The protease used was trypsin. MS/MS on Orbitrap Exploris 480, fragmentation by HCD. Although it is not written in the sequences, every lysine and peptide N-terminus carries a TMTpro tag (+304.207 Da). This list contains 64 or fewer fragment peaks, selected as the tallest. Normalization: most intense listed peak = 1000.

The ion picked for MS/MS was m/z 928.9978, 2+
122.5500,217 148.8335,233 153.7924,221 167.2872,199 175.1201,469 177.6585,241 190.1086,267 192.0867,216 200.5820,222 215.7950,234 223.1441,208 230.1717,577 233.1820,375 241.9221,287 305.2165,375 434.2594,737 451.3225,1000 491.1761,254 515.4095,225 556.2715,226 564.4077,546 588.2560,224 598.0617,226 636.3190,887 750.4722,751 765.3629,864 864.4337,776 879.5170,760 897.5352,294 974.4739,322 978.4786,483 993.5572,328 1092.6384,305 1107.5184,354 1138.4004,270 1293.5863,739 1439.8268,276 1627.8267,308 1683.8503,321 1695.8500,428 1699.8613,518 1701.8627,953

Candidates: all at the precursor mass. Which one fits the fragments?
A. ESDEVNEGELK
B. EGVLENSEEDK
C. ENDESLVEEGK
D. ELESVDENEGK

Option A: ESDEVNEGELK.

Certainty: almost certain
Explained peaks: 305.2165 -> cleaved tag, 434.2594 -> b1, 451.3225 -> y1, 564.4077 -> y2, 636.3190 -> b3, 750.4722 -> y4, 765.3629 -> b4, 864.4337 -> b5, 879.5170 -> y5, 978.4786 -> b6, 993.5572 -> y6, 1092.6384 -> y7, 1107.5184 -> b7, 1293.5863 -> b9